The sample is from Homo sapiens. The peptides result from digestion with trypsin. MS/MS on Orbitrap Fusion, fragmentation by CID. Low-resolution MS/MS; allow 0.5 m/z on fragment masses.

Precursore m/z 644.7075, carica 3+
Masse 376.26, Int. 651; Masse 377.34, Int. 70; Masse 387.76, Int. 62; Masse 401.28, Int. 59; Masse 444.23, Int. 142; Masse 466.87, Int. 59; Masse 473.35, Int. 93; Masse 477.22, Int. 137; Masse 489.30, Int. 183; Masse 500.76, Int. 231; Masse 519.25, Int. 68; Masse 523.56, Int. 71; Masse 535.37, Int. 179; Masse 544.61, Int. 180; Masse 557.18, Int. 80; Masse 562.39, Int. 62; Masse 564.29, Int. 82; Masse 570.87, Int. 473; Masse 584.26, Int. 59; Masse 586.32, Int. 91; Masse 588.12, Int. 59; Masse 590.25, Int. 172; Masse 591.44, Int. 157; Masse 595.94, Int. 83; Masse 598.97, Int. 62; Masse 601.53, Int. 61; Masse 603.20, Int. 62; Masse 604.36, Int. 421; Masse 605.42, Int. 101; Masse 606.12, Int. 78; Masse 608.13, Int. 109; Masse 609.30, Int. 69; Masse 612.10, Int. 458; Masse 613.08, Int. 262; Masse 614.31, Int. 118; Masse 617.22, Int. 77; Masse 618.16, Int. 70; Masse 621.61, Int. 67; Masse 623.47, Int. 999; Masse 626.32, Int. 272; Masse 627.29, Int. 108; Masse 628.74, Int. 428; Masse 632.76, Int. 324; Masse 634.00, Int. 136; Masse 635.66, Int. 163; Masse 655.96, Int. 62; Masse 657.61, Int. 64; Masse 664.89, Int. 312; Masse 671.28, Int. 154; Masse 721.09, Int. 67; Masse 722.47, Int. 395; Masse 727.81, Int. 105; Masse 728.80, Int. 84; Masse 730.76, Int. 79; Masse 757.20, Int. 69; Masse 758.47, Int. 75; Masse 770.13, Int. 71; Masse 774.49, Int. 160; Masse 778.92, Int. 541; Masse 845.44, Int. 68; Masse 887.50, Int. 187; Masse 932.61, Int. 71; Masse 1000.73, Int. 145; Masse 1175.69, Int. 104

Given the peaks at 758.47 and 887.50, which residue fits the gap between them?
Subtraction gives 129.03, which matches the residue mass of glutamate (E) (129.04).

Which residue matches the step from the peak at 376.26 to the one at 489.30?
Peak-to-peak difference 113.04; matches leucine or isoleucine (L/I), residue mass 113.08.

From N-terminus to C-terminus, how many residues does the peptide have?
14 residues in total.

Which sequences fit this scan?
(tmt)-SVEAAAELSAK(ac)DLK(tmt)
Conf.: 0.99

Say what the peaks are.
[(376.26, "y1"), (377.34, "y1 M+1"), (387.76, "y4^2+"), (444.23, "b7^2+"), (466.87, "y6^2+"), (489.30, "y2"), (500.76, "b8^2+"), (523.56, "y7^2+"), (535.37, "b9-H2O^2+"), (544.61, "b9^2+"), (570.87, "b10-H2O^2+"), (586.32, "y3-H2O"), (588.12, "y8^2+"), (604.36, "y3"), (605.42, "y3 M+1"), (623.47, "y9^2+"), (655.96, "b11-H2O^2+"), (664.89, "b11^2+"), (722.47, "b12^2+"), (758.47, "b6"), (774.49, "y4"), (778.92, "b13^2+"), (845.44, "y5"), (887.50, "b7"), (932.61, "y6")]

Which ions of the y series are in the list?
y1, y2, y3, y4, y5, y6, y7, y8 and y9.

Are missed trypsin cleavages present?
No, none.

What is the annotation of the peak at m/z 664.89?
For m/z 664.89, the assignment is b11^2+: the first 11 residues (SVEAAAELSAK), charge 2+.

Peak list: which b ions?
b6, b7, b8, b9, b11, b12 and b13.